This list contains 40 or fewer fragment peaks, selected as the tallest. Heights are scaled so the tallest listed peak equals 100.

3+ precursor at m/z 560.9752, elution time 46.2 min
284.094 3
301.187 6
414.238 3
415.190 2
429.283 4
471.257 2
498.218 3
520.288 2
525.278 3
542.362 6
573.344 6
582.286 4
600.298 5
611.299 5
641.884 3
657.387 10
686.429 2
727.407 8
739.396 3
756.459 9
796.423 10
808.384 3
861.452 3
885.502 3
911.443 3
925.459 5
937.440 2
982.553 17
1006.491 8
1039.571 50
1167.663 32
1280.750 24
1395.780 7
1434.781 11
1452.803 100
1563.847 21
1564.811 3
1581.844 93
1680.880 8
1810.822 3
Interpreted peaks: 301.187 y3, 429.283 y4, 542.362 y5, 657.387 y6, 756.459 y7, 885.502 y8, 982.553 y9, 1039.571 y10, 520.288 y10^2, 1167.663 y11, 1280.750 y12, 1395.780 y13, 1452.803 y14, 1581.844 y15, 796.423 b8, 925.459 b9, 1434.781 y14-H2O, 1563.847 y15-H2O, 1564.811 y15-NH3
Assignment: VEGDLKGPEVDIKGPK
Probability: 0.50
Other candidates: VEGDLKGPEVDLKGPK [0.50]

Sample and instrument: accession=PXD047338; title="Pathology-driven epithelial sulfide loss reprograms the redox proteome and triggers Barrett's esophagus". The sample comes from Homo sapiens. Recorded for this sample: material: esophageal biopsy. The peptides come from proteins digested with trypsin. The measurements were made on timsTOF Pro 2.